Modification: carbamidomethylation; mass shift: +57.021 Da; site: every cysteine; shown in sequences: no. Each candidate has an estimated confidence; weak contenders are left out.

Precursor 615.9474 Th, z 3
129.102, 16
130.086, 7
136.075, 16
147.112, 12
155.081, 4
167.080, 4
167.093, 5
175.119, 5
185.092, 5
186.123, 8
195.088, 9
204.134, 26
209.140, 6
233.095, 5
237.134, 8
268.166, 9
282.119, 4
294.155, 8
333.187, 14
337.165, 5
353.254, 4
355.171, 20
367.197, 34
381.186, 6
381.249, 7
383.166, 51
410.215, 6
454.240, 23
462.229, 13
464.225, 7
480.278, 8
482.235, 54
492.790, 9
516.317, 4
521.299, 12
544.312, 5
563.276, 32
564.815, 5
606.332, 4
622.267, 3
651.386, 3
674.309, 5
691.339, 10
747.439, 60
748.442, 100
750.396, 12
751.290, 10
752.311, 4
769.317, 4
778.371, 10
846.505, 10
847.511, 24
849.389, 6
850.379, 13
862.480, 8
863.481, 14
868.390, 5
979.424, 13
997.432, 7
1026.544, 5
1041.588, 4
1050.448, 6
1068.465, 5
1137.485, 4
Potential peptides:
1) EMLEHEVEASQTEGTR, 99%
Mods: none; Molecular formula: C74H120N22O31S; Error: -0.4 ppm; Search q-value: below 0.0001; Source protein: 6-phospho-beta-glucosidase (BATR1942_17235, A0ABM5M2X5); Species: Bacillus atrophaeus; Precursor neutral mass: 1844.820 Da
Explained peaks: 175.12 [y1], 233.10 [a2], 333.19 [y3], 337.17 [y6-H2O^2], 462.23 [y4], 563.28 [y5], 622.27 [b5-H2O], 674.31 [y6-NH3], 691.34 [y6], 769.32 [b6], 778.37 [y7], 850.38 [b7-H2O], 868.39 [b7], 979.42 [b8-H2O], 997.43 [b8], 1050.45 [b9-H2O], 1068.47 [b9], 1137.49 [b10-H2O]
Probably co-isolated: TSGHVPGIIYGK (2+), giving 147.11 [y1], 204.13 [y2], 367.20 [y3], 383.17 [b4], 480.28 [y4], 482.24 [b5], 747.44 [y7], 846.51 [y8], 862.48 [b9]

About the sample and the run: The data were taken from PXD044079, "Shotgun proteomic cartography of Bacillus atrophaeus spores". Sample origin: Bacillus atrophaeus ATCC 9372. Conditions of this sample: strain: ATCC 9372; material: spores; extract: SDS-PAGE single band, trypsin digest. The peptides come from proteins digested with trypsin. Acquired on Q Exactive HF.